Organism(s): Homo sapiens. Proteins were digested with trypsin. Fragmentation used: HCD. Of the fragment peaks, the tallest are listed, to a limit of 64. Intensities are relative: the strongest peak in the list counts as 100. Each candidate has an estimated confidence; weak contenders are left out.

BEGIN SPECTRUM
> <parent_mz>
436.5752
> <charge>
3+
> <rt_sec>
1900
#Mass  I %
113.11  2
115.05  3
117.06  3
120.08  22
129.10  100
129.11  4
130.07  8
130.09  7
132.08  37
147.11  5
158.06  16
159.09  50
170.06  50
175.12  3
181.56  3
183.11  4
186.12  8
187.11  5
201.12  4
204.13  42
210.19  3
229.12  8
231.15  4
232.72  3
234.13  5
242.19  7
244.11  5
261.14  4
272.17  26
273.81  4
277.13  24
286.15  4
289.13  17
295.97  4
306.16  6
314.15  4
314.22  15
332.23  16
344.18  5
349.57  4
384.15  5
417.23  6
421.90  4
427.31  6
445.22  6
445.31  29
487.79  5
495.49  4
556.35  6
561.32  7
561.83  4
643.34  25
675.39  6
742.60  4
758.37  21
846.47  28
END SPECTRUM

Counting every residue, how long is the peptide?
11 amino acid residues.

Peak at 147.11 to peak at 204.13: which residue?
The gap comes to 57.02. The residue that fits is glycine (G), residue mass 57.02.

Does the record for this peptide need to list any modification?
No, none.

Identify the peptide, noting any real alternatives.
#1 WFKGNTELKGK 99%

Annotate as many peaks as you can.
imm(F) = 120.08 | y1-H2O = 129.10 | y1-NH3 = 130.09 | y1 = 147.11 | imm(W) = 159.09 | y2-H2O = 186.12 | y2-NH3 = 187.11 | y2 = 204.13 | a2 = 306.16 | y3-H2O = 314.22 | y3 = 332.23 | internal TEL = 344.18 | b3-NH3 = 445.22 | y4 = 445.31 | y9++ = 487.79 | y5-H2O = 556.35 | y10++ = 561.32 | y6 = 675.39 | y8 = 846.47

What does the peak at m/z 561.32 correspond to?
Identity of m/z 561.32: y10++ - the last 10 residues (FKGNTELKGK), charge 2+.

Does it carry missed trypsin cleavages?
2 left uncut: after K3 and K9.

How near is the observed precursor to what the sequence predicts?
We calculate m/z 436.5751, so the error is +0.3 ppm.